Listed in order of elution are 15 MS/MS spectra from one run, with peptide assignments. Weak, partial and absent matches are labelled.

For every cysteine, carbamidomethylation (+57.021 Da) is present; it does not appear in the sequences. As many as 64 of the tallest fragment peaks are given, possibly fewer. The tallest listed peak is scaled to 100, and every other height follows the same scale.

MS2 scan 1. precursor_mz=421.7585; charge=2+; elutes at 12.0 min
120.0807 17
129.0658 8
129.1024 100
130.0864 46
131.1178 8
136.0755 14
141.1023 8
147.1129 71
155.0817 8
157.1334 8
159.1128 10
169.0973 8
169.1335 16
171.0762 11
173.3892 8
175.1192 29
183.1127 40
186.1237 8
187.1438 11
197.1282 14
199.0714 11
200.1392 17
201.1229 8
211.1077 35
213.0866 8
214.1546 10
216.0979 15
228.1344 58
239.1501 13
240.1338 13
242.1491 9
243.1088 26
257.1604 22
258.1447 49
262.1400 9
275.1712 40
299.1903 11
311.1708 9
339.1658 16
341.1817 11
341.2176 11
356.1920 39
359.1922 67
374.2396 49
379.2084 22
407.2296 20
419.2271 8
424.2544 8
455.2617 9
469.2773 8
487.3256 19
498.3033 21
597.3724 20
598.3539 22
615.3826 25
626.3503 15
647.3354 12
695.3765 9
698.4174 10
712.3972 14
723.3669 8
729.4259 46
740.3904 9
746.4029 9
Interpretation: LNQLINK - moderate, 80%
Matched peaks: 129.1024 [y1-H2O+]; 130.0864 [y1-NH3+]; 147.1129 [y1+]; 200.1392 [a2+]; 211.1077 [b2-NH3+]; 228.1344 [b2+]; 339.1658 [b3-NH3+]; 341.2176 [internal LIN]; 356.1920 [b3+]; 374.2396 [y3+]; 469.2773 [b4+]; 487.3256 [y4+]; 598.3539 [y5-NH3+]; 615.3826 [y5+]; 712.3972 [y6-NH3+]; 729.4259 [y6+]

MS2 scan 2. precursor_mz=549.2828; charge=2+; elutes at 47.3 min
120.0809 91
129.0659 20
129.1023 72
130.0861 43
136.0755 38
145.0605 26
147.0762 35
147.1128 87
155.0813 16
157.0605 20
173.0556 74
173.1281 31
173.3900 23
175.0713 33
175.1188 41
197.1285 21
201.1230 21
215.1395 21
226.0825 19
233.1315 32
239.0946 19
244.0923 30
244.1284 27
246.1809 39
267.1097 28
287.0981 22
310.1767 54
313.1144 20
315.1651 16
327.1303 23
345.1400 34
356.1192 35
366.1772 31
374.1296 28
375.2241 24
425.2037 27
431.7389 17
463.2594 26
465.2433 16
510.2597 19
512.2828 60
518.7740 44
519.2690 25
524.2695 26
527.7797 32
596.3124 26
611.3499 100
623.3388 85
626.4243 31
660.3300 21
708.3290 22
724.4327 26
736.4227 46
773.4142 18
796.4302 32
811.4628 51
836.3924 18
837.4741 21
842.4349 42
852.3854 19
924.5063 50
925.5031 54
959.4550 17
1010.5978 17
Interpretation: [Carbamyl]-ENSIVHEVK - strong, 90%
Chemical formula: C46H76N14O17
Matched peaks: 129.1023 [y1-H2O+]; 130.0861 [y1-NH3+]; 145.0605 [a1+]; 147.1128 [y1+]; 173.0556 [b1+]; 246.1809 [y2+]; 287.0981 [b2+]; 315.1651 [internal NSI]; 356.1192 [b3-H2O+]; 366.1772 [internal VHE]; 374.1296 [b3+]; 375.2241 [y3+]; 463.2594 [y8++]; 465.2433 [internal VHEV]; 512.2828 [y4+]; 611.3499 [y5+]; 724.4327 [y6+]; 811.4628 [y7+]; 852.3854 [b7+]; 925.5031 [y8+]

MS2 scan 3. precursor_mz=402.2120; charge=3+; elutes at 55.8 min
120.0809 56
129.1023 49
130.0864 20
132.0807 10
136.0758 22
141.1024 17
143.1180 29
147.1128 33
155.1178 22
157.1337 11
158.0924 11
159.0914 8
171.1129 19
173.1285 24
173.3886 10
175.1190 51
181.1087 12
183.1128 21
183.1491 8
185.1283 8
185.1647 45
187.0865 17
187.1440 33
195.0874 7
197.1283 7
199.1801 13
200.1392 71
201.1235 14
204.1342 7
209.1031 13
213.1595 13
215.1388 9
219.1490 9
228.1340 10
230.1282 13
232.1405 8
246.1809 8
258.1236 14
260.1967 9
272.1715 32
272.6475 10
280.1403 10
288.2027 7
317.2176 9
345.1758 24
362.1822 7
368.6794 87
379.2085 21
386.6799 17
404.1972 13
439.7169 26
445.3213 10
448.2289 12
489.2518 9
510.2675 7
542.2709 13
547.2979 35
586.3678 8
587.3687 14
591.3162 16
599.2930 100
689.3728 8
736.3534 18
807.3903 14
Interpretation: NIVAAHGYFGR - very strong, 99%
Chemical formula: C55H81N17O14
Matched peaks: 120.0809 [imm F]; 136.0758 [imm Y]; 143.1180 [internal VA-CO]; 158.0924 [y1-NH3+]; 171.1129 [internal VA]; 175.1190 [y1+]; 181.1087 [internal AH-CO]; 185.1647 [internal IV-CO]; 195.0874 [internal HG]; 200.1392 [a2+]; 209.1031 [internal AH]; 213.1595 [internal IV]; 228.1340 [b2+]; 232.1405 [y2+]; 280.1403 [internal AAH]; 362.1822 [y3-NH3+]; 368.6794 [y6++]; 379.2085 [y3+]; 404.1972 [y7++]; 439.7169 [y8++]; 489.2518 [y9++]; 542.2709 [y4+]; 599.2930 [y5+]; 736.3534 [y6+]; 807.3903 [y7+]

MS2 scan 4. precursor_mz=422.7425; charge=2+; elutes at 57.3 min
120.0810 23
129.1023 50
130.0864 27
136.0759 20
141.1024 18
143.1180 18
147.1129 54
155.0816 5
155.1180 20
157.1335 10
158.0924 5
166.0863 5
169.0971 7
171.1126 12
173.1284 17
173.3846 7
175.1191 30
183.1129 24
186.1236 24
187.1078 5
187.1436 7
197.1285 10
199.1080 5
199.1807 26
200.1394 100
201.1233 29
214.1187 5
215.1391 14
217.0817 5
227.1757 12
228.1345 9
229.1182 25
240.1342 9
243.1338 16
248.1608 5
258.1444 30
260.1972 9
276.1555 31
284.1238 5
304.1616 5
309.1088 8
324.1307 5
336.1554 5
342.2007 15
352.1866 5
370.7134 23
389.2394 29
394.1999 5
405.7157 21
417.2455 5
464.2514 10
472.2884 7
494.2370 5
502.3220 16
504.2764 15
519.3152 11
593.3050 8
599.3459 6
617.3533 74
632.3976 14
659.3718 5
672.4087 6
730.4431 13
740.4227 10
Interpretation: NLDLLEK - moderate, 70%; alternatively NLLDLEK - very weak, 15%
Matched peaks (top candidate): 129.1023 [y1-H2O+]; 130.0864 [y1-NH3+]; 147.1129 [y1+]; 200.1394 [a2+]; 228.1345 [b2+]; 258.1444 [y2-H2O+]; 276.1555 [y2+]; 342.2007 [internal LDL]; 389.2394 [y3+]; 502.3220 [y4+]; 599.3459 [y5-H2O+]; 617.3533 [y5+]

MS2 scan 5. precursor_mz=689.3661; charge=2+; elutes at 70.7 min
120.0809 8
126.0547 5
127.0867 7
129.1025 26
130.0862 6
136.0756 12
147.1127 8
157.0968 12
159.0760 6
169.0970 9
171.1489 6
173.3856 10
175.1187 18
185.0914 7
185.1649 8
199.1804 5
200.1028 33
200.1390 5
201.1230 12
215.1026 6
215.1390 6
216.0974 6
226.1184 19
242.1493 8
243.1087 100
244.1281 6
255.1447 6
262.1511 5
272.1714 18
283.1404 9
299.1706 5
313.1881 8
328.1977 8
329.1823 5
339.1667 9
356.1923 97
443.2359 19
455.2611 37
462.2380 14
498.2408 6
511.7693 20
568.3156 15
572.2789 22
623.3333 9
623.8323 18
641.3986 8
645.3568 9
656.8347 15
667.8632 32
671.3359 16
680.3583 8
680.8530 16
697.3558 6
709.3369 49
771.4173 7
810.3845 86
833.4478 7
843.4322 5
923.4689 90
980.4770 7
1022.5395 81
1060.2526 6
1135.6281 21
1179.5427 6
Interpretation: [Carbamyl]-AQIVLTHEGNPR - strong, 90%
Chemical formula: C58H96N20O19
Matched peaks: 175.1187 [y1+]; 215.1390 [internal LT]; 242.1493 [internal QI]; 243.1087 [b2+]; 255.1447 [y2-NH3+]; 272.1714 [y2+]; 328.1977 [a3+]; 339.1667 [b3-NH3+]; 356.1923 [b3+]; 443.2359 [y4+]; 455.2611 [b4+]; 462.2380 [y8++]; 511.7693 [y9++]; 568.3156 [y10++]; 572.2789 [y5+]; 623.3333 [y11-H2O++]; 623.8323 [y11-NH3++]; 680.3583 [precursor-H2O++]; 680.8530 [precursor-NH3++]; 709.3369 [y6+]; 810.3845 [y7+]; 923.4689 [y8+]; 1022.5395 [y9+]; 1135.6281 [y10+]

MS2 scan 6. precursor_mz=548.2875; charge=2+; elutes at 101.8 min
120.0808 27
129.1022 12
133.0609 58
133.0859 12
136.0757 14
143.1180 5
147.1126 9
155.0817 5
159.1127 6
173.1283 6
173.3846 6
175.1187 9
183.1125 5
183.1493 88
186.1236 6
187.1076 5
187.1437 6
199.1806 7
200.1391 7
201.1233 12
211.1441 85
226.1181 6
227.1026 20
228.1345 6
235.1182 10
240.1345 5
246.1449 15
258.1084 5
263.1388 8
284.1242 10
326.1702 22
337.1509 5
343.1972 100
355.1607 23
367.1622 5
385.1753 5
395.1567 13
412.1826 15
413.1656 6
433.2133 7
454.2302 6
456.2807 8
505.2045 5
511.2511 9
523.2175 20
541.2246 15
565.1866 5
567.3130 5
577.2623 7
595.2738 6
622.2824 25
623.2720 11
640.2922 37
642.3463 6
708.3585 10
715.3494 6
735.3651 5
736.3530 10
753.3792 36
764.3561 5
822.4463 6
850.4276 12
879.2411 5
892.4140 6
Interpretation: EGPEQVIPIN - very strong, 99%
Chemical formula: C48H78N12O17
Matched peaks: 133.0609 [y1+]; 155.0817 [internal GP]; 183.1493 [internal IP-CO]; 211.1441 [internal IP]; 227.1026 [internal PE]; 228.1345 [y2-H2O+]; 246.1449 [y2+]; 258.1084 [internal EQ]; 284.1242 [b3+]; 326.1702 [y3-NH3+]; 337.1509 [internal PEQ-H2O]; 343.1972 [y3+]; 355.1607 [internal PEQ]; 395.1567 [b4-H2O+]; 412.1826 [internal GPEQ]; 413.1656 [b4+]; 454.2302 [internal PEQV]; 456.2807 [y4+]; 523.2175 [b5-H2O+]; 541.2246 [b5+]; 567.3130 [internal PEQVI]; 622.2824 [b6-H2O+]; 623.2720 [b6-NH3+]; 640.2922 [b6+]; 735.3651 [b7-H2O+]; 736.3530 [b7-NH3+]; 753.3792 [b7+]; 850.4276 [b8+]

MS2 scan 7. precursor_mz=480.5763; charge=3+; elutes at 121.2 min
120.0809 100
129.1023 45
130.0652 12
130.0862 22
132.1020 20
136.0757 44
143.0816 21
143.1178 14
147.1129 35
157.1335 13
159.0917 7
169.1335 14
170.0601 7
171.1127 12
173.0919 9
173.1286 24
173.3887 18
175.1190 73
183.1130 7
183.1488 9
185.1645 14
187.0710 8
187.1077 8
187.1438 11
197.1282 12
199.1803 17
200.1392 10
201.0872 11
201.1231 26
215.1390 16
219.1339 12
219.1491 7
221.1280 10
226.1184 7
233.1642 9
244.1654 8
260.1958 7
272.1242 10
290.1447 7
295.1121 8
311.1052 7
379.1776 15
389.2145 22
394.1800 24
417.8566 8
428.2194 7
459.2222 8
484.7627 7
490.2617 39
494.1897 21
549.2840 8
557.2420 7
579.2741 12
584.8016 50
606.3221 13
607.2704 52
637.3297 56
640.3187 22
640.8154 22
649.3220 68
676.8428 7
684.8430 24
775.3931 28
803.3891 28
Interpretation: AAEAEIPVFTVDR with a sodium ion in place of a proton (+21.982 Da); the site is not settled - strong, 90%
Matched peaks: 120.0809 [imm F]; 143.0816 [b2+]; 169.1335 [internal PV-CO]; 173.0919 [internal AE-CO]; 173.1286 [internal TV-CO]; 175.1190 [y1+]; 183.1130 [internal TV-H2O]; 197.1282 [internal PV]; 201.0872 [internal AE]; 201.1231 [internal TV]; 272.1242 [b3+]; 290.1447 [y2+]; 389.2145 [y3+]; 490.2617 [y4+]; 494.1897 [b5+]; 549.2840 [y9++]; 579.2741 [a6+]; 584.8016 [y10++]; 607.2704 [b6+]; 637.3297 [y5+]; 640.3187 [y11-H2O++]; 640.8154 [y11-NH3++]; 649.3220 [y11++]; 684.8430 [y12++]; 775.3931 [a8+]; 803.3891 [b8+]

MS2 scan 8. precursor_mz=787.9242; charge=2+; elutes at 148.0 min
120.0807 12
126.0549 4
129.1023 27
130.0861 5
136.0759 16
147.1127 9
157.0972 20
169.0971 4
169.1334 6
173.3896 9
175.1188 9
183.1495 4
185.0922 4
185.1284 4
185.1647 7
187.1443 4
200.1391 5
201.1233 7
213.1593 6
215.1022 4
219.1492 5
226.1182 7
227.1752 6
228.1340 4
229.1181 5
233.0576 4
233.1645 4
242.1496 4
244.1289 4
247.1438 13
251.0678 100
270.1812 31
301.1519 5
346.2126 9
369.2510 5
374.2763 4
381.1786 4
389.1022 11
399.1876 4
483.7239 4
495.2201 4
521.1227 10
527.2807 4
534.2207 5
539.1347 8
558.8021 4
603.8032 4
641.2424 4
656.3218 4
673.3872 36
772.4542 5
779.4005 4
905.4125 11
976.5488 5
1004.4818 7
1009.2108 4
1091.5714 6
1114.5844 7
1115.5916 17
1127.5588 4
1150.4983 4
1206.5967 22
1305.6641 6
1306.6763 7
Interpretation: [Carbamyl]-ILVDDGFVPSDVKK - strong, 90%
Chemical formula: C71H115N17O23
Matched peaks: 120.0807 [imm F]; 129.1023 [a1+]; 130.0861 [y1-NH3+]; 147.1127 [y1+]; 157.0972 [b1+]; 270.1812 [b2+]; 369.2510 [b3+]; 374.2763 [y3+]; 399.1876 [internal VPSD]; 527.2807 [internal PSDVK]; 603.8032 [y11++]; 656.3218 [b6+]; 673.3872 [y6+]; 772.4542 [y7+]; 976.5488 [y9+]; 1091.5714 [y10+]; 1206.5967 [y11+]; 1305.6641 [y12+]; 1306.6763 [y12+ isotope]

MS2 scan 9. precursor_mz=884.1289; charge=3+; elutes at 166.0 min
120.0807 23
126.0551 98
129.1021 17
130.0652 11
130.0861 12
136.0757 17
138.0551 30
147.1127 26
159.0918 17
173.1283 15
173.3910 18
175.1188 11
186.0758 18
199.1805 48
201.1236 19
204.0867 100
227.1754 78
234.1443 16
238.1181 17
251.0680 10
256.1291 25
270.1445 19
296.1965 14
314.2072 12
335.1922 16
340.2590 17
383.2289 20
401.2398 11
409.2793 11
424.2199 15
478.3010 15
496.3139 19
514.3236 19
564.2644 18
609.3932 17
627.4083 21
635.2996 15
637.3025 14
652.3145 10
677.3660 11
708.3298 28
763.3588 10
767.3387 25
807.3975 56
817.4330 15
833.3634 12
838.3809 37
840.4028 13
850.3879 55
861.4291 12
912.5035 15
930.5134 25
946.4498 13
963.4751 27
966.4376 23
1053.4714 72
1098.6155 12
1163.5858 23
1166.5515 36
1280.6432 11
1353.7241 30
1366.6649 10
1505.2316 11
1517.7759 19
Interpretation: LLISSLSESPASVSILSQADN[HexNAc]TSK - strong, 85%
Chemical formula: C112H192N28O45
Matched peaks: 129.1021 [y1-H2O+]; 130.0861 [y1-NH3+]; 147.1127 [y1+]; 159.0918 [y3-H2O++]; 173.1283 [internal IS-CO]; 199.1805 [a2+]; 201.1236 [internal IS]; 227.1754 [b2+]; 234.1443 [y2+]; 238.1181 [internal SPA-H2O]; 256.1291 [internal SPA]; 296.1965 [internal LIS-H2O]; 314.2072 [internal LIS]; 335.1922 [y3+]; 340.2590 [b3+]; 401.2398 [internal LISS]; 409.2793 [b4-H2O+]; 496.3139 [b5-H2O+]; 514.3236 [b5+]; 609.3932 [b6-H2O+]; 627.4083 [b6+]; 652.3145 [y4+]; 767.3387 [y5+]; 838.3809 [y6+]; 912.5035 [b9-H2O+]; 930.5134 [b9+]; 966.4376 [y7+]; 1053.4714 [y8+]; 1166.5515 [y9+]; 1353.7241 [b14-H2O+]; 1366.6649 [y11+]

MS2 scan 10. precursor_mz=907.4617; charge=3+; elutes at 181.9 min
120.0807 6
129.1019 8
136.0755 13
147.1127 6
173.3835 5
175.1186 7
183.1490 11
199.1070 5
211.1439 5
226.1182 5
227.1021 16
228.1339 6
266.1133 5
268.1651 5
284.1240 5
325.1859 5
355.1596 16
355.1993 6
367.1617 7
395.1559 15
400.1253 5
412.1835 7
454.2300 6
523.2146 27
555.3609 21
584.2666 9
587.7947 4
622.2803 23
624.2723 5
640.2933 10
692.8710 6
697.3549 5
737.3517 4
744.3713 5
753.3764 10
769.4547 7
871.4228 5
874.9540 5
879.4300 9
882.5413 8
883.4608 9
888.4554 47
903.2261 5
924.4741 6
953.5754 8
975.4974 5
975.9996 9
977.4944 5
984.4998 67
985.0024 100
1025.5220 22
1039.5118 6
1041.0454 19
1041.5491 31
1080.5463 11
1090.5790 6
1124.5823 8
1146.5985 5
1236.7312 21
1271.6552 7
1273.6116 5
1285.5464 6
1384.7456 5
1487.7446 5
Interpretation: EGPEQVIPINSGDLFVHPLWN[HexNAc]R - strong, 85%
Chemical formula: C123H186N32O38
Matched peaks: 120.0807 [imm F]; 175.1186 [y1+]; 183.1490 [internal IP-CO]; 199.1070 [internal PE-CO]; 211.1439 [internal IP]; 227.1021 [internal PE]; 228.1339 [internal QV]; 266.1133 [b3-H2O+]; 284.1240 [b3+]; 325.1859 [internal PIN]; 355.1596 [internal PEQ]; 395.1559 [b4-H2O+]; 412.1835 [internal GPEQ]; 454.2300 [internal PEQV]; 523.2146 [b5-H2O+]; 584.2666 [internal PINSGD]; 622.2803 [b6-H2O+]; 640.2933 [b6+]; 692.8710 [y9++]; 753.3764 [b7+]; 871.4228 [y5-NH3+]; 879.4300 [y13++]; 888.4554 [y5+]; 975.4974 [y15-H2O++]; 975.9996 [y15-H2O++ isotope]; 984.4998 [y15++]; 985.0024 [y15++ isotope]; 1025.5220 [y6+]; 1041.0454 [y16++]; 1041.5491 [y16++ isotope]; 1090.5790 [y17++]; 1124.5823 [y7+]; 1271.6552 [y8+]; 1384.7456 [y9+]

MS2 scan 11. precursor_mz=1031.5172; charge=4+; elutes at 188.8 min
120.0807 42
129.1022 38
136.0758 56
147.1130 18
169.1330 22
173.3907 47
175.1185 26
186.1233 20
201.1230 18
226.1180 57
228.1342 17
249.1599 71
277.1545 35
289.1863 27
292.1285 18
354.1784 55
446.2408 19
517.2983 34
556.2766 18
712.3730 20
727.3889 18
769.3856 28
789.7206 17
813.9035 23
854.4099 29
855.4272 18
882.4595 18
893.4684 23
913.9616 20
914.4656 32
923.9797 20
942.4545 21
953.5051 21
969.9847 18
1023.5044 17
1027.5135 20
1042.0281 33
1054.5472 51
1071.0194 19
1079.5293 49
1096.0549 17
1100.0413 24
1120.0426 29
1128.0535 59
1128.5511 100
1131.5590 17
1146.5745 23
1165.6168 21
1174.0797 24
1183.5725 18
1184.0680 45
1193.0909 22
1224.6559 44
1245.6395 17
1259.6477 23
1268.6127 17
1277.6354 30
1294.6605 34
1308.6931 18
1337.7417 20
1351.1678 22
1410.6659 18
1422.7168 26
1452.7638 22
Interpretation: YLGSYGKPVSIEQFGLQGDGAQNM[Oxidation]IDLGITAEHVVEAAK via the M+1 peak - strong, 85%
Chemical formula: C182H285N47O60S
Matched peaks: 120.0807 [imm F]; 129.1022 [y1-H2O+]; 136.0758 [imm Y]; 147.1130 [y1+]; 186.1233 [internal GK]; 201.1230 [y2-NH3+]; 249.1599 [a2+]; 277.1545 [b2+]; 289.1863 [y3+]; 446.2408 [internal YGKP]; 517.2983 [y5+]; 769.3856 [b7+]; 813.9035 [b15++]; 882.4595 [y8+]; 913.9616 [y17++]; 914.4656 [y17++ isotope]; 953.5051 [y9+]; 1042.0281 [y20++]; 1054.5472 [y10+]; 1096.0549 [y22-CH4SO++]; 1128.0535 [y22++]; 1128.5511 [y22++ isotope]; 1165.6168 [b11+]; 1183.5725 [y23-NH3++]; 1184.0680 [y23-NH3++ isotope]; 1224.6559 [y12+]; 1268.6127 [y25-NH3++]; 1277.6354 [b12-NH3+]; 1294.6605 [b12+]; 1337.7417 [y13+]; 1422.7168 [b13+]; 1452.7638 [y14+]

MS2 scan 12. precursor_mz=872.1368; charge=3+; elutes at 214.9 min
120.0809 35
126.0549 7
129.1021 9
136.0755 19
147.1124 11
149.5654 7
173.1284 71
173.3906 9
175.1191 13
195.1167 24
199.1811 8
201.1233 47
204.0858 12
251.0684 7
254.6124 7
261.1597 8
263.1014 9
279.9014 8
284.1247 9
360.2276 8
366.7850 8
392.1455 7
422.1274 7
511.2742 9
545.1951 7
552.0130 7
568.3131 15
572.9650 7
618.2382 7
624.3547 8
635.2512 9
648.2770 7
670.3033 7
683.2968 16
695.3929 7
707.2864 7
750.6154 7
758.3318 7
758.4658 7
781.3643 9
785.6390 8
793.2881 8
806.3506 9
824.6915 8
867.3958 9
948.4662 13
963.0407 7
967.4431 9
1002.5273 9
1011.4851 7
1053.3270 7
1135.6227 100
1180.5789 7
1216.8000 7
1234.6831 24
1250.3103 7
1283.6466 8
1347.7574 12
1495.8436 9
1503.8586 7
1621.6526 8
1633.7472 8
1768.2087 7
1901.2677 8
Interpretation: TVVDFETDVLFLVPTEIALAQHR via the M+1 peak - strong, 90%
Chemical formula: C120H189N29O36
Matched peaks: 120.0809 [imm F]; 173.1284 [a2+]; 175.1191 [y1+]; 201.1233 [b2+]; 261.1597 [internal LF]; 263.1014 [internal DF]; 360.2276 [internal VLF]; 392.1455 [internal DFE]; 511.2742 [y4+]; 568.3131 [y10++]; 624.3547 [y5+]; 695.3929 [y6+]; 1135.6227 [y10+]; 1234.6831 [y11+]; 1347.7574 [y12+]

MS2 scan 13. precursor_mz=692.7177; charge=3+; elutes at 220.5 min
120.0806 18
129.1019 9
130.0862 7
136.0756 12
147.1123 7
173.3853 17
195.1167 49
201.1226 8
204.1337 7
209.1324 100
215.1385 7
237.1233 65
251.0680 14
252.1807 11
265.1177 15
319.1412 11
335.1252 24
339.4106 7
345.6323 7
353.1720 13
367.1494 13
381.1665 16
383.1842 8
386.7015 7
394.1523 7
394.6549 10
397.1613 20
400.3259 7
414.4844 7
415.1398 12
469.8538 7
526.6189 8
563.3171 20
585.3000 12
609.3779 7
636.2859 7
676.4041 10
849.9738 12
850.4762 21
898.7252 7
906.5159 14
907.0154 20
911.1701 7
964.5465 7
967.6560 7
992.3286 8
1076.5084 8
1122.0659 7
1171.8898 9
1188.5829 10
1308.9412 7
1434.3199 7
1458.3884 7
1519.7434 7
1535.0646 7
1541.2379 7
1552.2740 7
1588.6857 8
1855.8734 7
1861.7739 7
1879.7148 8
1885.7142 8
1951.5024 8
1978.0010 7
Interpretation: TYIGEIFTQILVLPYVGK and a sodium ion in place of a proton (+21.982 Da), position not fixed by the fragments - weak, 40%
Matched peaks: 120.0806 [imm F]; 129.1019 [y1-H2O+]; 130.0862 [y1-NH3+]; 136.0756 [imm Y]; 147.1123 [y1+]; 204.1337 [y2+]; 237.1233 [a2+]; 265.1177 [b2+]; 563.3171 [y5+]; 676.4041 [y6+]; 849.9738 [y15++]; 850.4762 [y15++ isotope]; 906.5159 [y16++]; 907.0154 [y16++ isotope]; 1188.5829 [b10+]

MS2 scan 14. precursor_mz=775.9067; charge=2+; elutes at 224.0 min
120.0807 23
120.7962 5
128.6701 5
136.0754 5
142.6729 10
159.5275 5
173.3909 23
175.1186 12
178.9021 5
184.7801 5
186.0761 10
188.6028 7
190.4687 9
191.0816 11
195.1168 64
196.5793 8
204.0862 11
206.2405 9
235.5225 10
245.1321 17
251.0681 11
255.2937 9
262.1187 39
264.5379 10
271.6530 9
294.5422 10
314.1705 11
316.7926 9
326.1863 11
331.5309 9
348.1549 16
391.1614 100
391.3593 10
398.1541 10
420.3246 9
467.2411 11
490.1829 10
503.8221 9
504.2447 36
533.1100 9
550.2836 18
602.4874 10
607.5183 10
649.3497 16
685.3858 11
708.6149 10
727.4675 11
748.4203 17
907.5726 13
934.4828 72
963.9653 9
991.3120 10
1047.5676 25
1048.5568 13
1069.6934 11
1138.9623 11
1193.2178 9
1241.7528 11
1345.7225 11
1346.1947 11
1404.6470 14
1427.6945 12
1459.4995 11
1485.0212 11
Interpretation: [Carbamyl]-FAELLGEVVTNSTK - strong, 90%
Chemical formula: C68H111N17O24
Matched peaks: 120.0807 [imm F]; 191.0816 [b1+]; 262.1187 [b2+]; 314.1705 [internal AEL]; 391.1614 [b3+]; 504.2447 [b4+]; 550.2836 [y5+]; 649.3497 [y6+]; 748.4203 [y7+]; 934.4828 [y9+]; 1047.5676 [y10+]

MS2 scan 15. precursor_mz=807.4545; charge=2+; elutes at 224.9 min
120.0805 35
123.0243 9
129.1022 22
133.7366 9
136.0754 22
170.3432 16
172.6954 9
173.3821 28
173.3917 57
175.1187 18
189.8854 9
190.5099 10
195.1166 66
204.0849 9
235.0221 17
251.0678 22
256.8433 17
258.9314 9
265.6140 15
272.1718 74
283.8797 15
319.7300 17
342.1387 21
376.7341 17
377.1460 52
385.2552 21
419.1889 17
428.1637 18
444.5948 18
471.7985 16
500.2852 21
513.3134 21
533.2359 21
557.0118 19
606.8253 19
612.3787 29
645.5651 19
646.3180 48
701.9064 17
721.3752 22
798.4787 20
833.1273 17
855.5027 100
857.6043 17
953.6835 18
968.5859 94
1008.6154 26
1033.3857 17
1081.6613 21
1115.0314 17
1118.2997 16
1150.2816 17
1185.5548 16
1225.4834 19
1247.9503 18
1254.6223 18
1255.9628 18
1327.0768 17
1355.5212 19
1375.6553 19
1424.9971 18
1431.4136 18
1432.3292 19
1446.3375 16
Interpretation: [Carbamyl]-LFDNILGSVVQIPR - strong, 90%
Chemical formula: C73H120N20O21
Matched peaks: 120.0805 [imm F]; 129.1022 [a1+]; 175.1187 [y1+]; 272.1718 [y2+]; 377.1460 [internal FDN]; 385.2552 [y3+]; 419.1889 [b3+]; 513.3134 [y4+]; 533.2359 [b4+]; 612.3787 [y5+]; 646.3180 [b5+]; 798.4787 [y7+]; 855.5027 [y8+]; 968.5859 [y9+]; 1081.6613 [y10+]

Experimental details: Recorded for this sample: organism: human gut microbiota; material: fecal microbes (stool). The protein sample was treated with trypsin for digestion. How were the spectra acquired? On Orbitrap Fusion, using HCD.